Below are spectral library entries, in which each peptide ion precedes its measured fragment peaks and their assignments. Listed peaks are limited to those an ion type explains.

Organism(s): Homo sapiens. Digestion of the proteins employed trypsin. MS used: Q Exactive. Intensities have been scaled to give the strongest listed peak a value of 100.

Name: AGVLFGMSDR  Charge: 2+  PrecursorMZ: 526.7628
72.081 89 imm(V)
86.097 100 imm(L/I)
88.039 4 imm(D)
101.071 11 a2
104.053 7 imm(M)
120.081 47 imm(F)
129.065 6 b2
158.091 4 y1-NH3
175.118 24 y1
185.164 12 internal VL-CO
200.138 8 a3
213.159 5 internal VL
228.134 45 b3
233.164 13 internal LF-CO
261.159 4 internal LF
270.180 3 internal GVL
313.222 6 a4
341.218 4 b4
377.176 6 y3
508.215 5 y4
565.238 51 y5
712.306 47 y6
825.393 11 y7
Confidence: very strong

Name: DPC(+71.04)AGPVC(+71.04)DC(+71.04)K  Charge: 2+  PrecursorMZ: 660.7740
70.066 81 imm(P)
72.081 21 imm(V)
84.081 48 imm(K-NH3)
129.102 100 y1-H2O
130.086 20 y1-NH3
147.113 46 y1
185.092 66 a2
195.076 15 b2-H2O
213.087 43 b2
321.158 51 y2
369.125 12 b3-H2O
387.133 62 b3
436.187 15 y3
486.199 12 internal PVC(+71.04)D
515.187 12 b5
610.233 30 y4
806.353 16 y6
863.373 21 y7
1205.501 19 y10
Confidence: very strong